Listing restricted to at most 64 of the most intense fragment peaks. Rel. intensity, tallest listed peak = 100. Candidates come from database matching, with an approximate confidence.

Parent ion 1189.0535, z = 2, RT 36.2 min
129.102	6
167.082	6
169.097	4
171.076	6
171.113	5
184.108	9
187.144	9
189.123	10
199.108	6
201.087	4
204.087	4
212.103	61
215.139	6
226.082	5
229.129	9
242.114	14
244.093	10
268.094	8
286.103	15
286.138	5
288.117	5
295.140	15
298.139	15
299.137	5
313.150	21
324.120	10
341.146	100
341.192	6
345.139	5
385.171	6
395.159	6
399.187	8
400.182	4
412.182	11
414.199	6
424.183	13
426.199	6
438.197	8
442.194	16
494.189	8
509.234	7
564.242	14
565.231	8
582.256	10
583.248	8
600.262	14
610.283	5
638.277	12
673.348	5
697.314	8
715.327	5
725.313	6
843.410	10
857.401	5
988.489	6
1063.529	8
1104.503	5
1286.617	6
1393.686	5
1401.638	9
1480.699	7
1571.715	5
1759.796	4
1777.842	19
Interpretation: ASTPNEPAESGTATKGSEAVDSTLG - 90%
Theoretical neutral mass: 2376.0929 Da; Mass error: -0.2 ppm; Intensity explained: 15%; Backbone bonds with an ion: 6 of 24; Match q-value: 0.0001
Peak identities: 1777.84: y19, 242.11: b3-H2O, 600.26: b6, 189.12: y2, 582.26: b6-H2O, 697.31: b7, 1063.53: y11, 1480.70: y16, 171.11: y2-H2O, 1393.69: y15

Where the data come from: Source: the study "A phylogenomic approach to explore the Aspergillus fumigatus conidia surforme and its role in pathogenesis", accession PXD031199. The sample: material: conidial surface peptides (trypsin shaving); medium: potato dextrose agar. Cleaved with trypsin. Note that the instrument was Q Exactive HF.